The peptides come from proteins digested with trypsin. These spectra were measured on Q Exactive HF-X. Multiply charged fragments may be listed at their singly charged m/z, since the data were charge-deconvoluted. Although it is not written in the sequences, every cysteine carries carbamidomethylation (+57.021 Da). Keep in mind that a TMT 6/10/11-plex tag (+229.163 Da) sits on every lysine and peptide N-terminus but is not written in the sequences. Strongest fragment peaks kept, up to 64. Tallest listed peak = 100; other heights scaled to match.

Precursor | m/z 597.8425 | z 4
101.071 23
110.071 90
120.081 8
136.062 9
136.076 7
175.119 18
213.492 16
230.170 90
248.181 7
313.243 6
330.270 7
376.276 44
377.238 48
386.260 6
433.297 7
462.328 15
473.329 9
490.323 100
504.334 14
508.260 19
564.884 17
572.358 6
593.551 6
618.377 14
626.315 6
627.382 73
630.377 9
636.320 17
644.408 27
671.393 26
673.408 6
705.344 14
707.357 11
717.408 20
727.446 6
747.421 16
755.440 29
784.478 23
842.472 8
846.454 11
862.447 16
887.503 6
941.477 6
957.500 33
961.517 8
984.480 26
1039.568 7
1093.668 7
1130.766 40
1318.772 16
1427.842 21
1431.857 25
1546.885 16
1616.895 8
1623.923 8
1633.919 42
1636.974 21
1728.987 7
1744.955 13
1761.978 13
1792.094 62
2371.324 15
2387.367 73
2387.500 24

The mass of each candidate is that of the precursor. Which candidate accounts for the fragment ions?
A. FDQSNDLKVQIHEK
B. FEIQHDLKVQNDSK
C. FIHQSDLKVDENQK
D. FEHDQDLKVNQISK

Choice C (FIHQSDLKVDENQK).

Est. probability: 0.99
Interpreted peaks:
ion	m/z
imm. Q	101.071
imm. H	110.071
imm. F	120.081
whole tag	230.170
y1+	376.276
b1+	377.238
a2+	462.328
b2+	490.323
y2+	504.334
int(KVD)	572.358
y3+	618.377
b3+	627.382
int(SDLK)	673.408
a4+	727.446
y4+	747.421
b4+	755.440
b5+	842.472
y5+	862.447
b6+	957.500
y6+	961.517
y7+	1318.772
b8+	1427.842
y8+	1431.857
y9+	1546.885
y10-NH3+	1616.895
b10-H2O+	1623.923
y10+	1633.919
y11-NH3+	1744.955
y11+	1761.978